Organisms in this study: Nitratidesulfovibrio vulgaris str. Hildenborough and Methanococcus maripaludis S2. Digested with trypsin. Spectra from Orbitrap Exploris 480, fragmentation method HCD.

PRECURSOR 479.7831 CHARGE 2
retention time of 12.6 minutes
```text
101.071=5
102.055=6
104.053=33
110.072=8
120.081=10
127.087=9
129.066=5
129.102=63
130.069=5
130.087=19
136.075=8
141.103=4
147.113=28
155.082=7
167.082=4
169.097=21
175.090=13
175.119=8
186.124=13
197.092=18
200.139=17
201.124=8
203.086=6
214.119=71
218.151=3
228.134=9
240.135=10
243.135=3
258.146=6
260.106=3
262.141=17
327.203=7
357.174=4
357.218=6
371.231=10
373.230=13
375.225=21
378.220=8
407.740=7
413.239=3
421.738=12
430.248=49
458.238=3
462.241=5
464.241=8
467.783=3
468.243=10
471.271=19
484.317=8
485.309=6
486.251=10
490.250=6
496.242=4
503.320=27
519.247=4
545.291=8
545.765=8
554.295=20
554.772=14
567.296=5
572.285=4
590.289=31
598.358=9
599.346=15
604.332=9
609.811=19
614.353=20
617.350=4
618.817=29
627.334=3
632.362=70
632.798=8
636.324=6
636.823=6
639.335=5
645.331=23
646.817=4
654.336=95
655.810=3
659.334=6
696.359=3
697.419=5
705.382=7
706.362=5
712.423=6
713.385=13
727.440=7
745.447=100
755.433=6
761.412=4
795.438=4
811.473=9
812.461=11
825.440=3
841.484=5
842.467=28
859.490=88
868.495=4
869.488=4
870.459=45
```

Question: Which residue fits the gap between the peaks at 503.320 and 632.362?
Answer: The difference is 129.042, which corresponds to glutamate (E), residue mass 129.043.

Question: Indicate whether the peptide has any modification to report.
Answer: None.

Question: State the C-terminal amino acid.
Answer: Lysine [K].

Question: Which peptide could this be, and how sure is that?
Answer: VNIEKLDK
Probability correct: 0.99

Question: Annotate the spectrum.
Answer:
  102.055 imm. E
  129.102 y1-H2O
  130.087 y1-NH3
  147.113 y1
  186.124 a2
  197.092 b2-NH3
  200.139 int. NI-CO
  214.119 b2
  228.134 int. NI
  240.135 int. EK-H2O
  243.135 int. IE
  258.146 int. EK
  262.141 y2
  327.203 b3
  357.218 y3-H2O
  371.231 int. IEK
  373.230 y6²⁺
  375.225 y3
  421.738 y7-NH3²⁺
  430.248 y7²⁺
  471.271 prec-NH3²⁺
  484.317 int. IEKL
  485.309 y4-H2O
  503.320 y4
  614.353 y5-H2O
  632.362 y5
  727.440 y6-H2O
  745.447 y6
  812.461 b7
  841.484 y7-H2O
  842.467 y7-NH3
  859.490 y7

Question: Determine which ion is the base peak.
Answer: What appears at m/z 745.447 is y6, namely the last 6 residues (IEKLDK), charge 1+.

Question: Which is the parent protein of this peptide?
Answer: Chemotaxis protein CheA (cheA, Q6LYR1, Methanococcus maripaludis), residues 548 to 555.

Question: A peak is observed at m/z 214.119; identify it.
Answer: The m/z 214.119 peak is b2, meaning the first 2 residues (VN), charge 1+.

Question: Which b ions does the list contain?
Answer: b2, b3 and b7.